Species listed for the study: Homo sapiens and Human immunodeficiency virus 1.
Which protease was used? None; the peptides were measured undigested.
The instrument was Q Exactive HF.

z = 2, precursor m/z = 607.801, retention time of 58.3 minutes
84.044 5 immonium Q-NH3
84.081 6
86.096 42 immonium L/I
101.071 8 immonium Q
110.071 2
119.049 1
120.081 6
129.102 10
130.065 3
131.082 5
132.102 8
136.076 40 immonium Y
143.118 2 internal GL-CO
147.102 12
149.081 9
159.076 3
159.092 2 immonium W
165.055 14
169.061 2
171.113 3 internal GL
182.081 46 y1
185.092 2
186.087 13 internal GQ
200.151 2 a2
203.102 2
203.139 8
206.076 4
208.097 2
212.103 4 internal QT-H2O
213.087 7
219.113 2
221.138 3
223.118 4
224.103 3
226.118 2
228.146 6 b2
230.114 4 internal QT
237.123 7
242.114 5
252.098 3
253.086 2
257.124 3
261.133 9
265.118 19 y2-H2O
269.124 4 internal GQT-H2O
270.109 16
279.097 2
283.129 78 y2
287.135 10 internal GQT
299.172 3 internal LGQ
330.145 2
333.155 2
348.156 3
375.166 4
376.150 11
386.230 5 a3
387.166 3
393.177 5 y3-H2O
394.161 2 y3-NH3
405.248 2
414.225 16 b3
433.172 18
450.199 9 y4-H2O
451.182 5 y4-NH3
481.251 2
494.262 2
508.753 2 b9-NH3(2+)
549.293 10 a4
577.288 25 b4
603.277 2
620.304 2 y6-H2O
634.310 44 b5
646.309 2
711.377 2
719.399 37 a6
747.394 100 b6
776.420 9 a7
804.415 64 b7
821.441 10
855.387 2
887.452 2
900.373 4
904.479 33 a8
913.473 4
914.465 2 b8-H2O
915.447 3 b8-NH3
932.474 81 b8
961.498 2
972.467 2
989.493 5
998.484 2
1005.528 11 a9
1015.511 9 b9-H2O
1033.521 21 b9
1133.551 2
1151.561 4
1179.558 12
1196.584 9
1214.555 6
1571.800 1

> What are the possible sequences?
RAWYGLGQTY
Chance of being right: 99%
Lower-ranked matches: none close

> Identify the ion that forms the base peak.
The peak at m/z 747.394 belongs to b6, i.e. the first 6 residues (RAWYGL), charge 1+.

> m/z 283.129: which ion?
The ion y2 accounts for m/z 283.129: the last 2 residues (TY), charge 1+.

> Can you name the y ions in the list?
y1 and y2.